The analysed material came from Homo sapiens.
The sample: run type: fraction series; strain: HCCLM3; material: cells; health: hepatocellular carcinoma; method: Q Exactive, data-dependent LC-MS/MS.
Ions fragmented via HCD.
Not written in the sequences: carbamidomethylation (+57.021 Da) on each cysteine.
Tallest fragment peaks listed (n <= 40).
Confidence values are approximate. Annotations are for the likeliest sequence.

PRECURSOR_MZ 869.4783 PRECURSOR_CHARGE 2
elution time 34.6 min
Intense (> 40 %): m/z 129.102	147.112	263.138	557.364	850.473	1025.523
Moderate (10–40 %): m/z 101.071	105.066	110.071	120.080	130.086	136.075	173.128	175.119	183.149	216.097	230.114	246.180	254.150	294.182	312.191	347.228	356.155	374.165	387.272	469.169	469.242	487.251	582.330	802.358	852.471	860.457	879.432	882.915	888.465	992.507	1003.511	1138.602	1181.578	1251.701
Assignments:
  557.364 y5
  129.102 y1-H2O
  147.112 y1
  850.473 b8
  1025.523 y9
  216.097 b2
  1181.578 b11
  1138.602 y10
  347.228 y3
  130.086 y1-NH3
  110.071 H immonium
  888.465 y8
  469.242 b5-H2O
  246.180 y2
  469.169 internal HSED
  101.071 Q immonium
  374.165 b4
  487.251 b5
  356.155 b4-H2O
  312.191 internal PLT
  860.457 parent-H2O++
  294.182 internal PLT-H2O
ID: SQGTLIIHSEDPLTVK
Reliability: 0.90
Mods: none
Molecular formula: C76H128N20O26
Backbone bonds with an ion: 10 of 15
Source protein: Cordon-bleu protein-like 1 (COBLL1, Q53SF7)
Organism: Homo sapiens
Measured neutral mass: 1736.942 Da